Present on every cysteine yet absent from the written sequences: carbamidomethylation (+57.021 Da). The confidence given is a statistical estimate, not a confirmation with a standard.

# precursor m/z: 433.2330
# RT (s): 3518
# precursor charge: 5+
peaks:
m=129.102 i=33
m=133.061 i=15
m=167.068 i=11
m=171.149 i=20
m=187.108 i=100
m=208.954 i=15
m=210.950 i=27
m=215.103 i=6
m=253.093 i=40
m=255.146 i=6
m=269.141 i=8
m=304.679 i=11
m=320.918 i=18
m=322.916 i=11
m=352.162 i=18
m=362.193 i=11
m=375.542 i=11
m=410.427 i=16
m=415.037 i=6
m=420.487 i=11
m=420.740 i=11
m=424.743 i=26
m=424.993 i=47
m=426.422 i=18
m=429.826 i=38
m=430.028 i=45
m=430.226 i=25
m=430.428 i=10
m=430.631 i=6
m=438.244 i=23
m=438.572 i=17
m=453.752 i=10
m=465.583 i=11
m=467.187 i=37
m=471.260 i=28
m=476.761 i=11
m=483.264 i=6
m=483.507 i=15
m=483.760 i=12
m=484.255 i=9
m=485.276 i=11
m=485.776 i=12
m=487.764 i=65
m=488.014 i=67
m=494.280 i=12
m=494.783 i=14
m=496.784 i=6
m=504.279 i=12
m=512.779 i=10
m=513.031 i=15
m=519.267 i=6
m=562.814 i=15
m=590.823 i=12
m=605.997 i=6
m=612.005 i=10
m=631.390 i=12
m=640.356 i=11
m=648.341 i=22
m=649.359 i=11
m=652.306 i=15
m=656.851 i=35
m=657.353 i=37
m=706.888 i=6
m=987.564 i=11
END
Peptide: DVHDGKVVSTHEQVLRTKN
Estimated probability: 99%
Lower-ranked matches: n/a
Calculated monoisotopic mass: 2161.1240 Da
Mass error: +2.1 ppm
Bond coverage: 10 of 18
Source protein: Keratin, type I cytoskeletal 14 (KRT14, P02533)
Location: 454-472
Taxon: Homo sapiens
Observed mass: 2161.129 Da
Peak annotations: {"133.061": "y1", "187.108": "a2", "215.103": "b2", "352.162": "b3", "375.542": "y9³⁺", "429.826": "precursor-NH3⁵⁺", "430.028": "precursor-NH3⁵⁺ M+1", "430.226": "precursor-NH3⁵⁺ M+2", "430.428": "precursor-NH3⁵⁺ M+3", "438.244": "y11³⁺", "467.187": "b4", "471.260": "y12³⁺", "485.276": "y8-H2O²⁺", "485.776": "y8-NH3²⁺", "494.280": "y8²⁺", "494.783": "y8²⁺ M+1", "504.279": "y13³⁺", "562.814": "y9²⁺", "631.390": "y5", "648.341": "y11-NH3²⁺", "652.306": "b6", "656.851": "y11²⁺", "657.353": "y11²⁺ M+1", "987.564": "y8"}

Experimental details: Source organism: Homo sapiens. Experimental condition: material: cultured cells; health: ovarian cancer; method: spike-in SILAC, Q Exactive. Fragmentation by HCD.